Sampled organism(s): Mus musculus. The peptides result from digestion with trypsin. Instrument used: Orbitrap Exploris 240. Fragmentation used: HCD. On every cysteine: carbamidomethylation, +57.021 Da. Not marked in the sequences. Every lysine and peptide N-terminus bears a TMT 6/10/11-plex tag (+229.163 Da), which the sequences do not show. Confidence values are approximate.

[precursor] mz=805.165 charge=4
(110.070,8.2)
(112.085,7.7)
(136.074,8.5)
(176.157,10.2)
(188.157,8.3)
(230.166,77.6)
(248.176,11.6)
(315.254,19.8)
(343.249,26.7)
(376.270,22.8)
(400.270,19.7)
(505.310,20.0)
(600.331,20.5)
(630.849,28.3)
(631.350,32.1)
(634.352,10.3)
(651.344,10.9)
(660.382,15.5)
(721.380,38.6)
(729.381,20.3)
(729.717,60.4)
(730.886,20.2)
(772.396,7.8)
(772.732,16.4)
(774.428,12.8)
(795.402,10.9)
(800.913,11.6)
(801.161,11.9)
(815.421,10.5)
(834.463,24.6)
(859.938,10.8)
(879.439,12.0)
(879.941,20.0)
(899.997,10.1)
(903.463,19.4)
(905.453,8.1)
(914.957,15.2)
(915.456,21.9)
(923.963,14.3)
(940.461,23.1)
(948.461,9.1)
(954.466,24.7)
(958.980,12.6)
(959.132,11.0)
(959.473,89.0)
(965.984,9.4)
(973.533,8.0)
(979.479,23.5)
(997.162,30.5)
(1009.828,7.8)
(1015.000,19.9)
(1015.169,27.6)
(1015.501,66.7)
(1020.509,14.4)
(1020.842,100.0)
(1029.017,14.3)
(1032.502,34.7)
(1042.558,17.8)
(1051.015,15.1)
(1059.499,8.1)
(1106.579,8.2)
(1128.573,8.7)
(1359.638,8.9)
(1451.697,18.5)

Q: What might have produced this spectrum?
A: LGPYNEELRAQQEAEAAQRLSEEK [0.99]

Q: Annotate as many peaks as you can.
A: 230.166 [intact tag]; 721.380 [y4+]; 1032.502 [b7+]; 631.350 [y9++ iso1]; 630.849 [y9++]; 343.249 [b1+]; 834.463 [y5+]; 979.479 [b15++]; 376.270 [y1+]; 915.456 [b14++ iso1]; 729.381 [y17+++]; 730.886 [y11++]; 505.310 [y2+]; 879.941 [b13++ iso1]; 1015.000 [b16++]; 315.254 [a1+]; 400.270 [b2+]; 903.463 [b6+]; 772.732 [y18+++ iso1]; 660.382 [b4+]; 914.957 [b14++]; 774.428 [b5+]; 958.980 [y15++]; 879.439 [b13++]; 801.161 [parent-NH3++++ iso1]; 800.913 [parent-NH3++++]; 959.132 [y23+++]; 795.402 [b19+++]; 651.344 [b9++]; 634.352 [y3+]; 136.074 [imm Y]; 973.533 [y6-NH3+]; 772.396 [y18+++]; 112.085 [imm R-NH3]

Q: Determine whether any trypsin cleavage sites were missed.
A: No cut occurred after R9 and R19, so the count is 2.